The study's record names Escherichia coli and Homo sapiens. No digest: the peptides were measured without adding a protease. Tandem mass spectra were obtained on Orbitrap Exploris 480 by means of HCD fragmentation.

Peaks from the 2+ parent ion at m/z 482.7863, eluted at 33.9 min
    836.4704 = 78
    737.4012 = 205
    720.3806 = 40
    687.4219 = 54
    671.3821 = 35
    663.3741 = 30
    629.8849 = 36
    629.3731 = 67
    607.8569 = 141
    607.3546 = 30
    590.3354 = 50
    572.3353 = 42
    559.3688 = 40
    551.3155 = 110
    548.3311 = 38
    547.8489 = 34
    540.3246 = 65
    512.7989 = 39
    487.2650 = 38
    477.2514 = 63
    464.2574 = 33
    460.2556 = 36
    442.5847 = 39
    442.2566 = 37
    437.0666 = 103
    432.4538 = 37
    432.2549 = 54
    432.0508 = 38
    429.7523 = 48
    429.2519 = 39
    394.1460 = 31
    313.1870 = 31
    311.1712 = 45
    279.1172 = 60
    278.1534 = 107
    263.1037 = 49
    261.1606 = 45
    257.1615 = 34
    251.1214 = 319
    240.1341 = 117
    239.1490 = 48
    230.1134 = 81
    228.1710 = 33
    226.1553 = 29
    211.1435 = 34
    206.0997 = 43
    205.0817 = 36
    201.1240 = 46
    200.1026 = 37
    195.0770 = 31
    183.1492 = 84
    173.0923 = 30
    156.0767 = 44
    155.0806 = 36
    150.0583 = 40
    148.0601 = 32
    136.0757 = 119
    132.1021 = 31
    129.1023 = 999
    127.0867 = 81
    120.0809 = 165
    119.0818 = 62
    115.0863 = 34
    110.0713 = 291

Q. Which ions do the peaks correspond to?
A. 120.0809 imm(F) | 150.0583 y1 | 211.1435 b2-NH3 | 228.1710 b2 | 278.1534 y2 | 477.2514 y4 | 559.3688 b5 | 590.3354 y5 | 687.4219 b6 | 720.3806 y6-NH3 | 737.4012 y6 | 836.4704 y7

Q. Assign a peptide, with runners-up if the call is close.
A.
* KVFLAQKM	99%

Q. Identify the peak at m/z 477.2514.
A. The peak at m/z 477.2514 is assigned to y4, which represents the last 4 residues (AQKM), charge 1+.

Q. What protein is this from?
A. Pyruvate kinase PKM (PKM, P14618, Homo sapiens), residues 305 to 312; number of other genes with the same peptide: 1.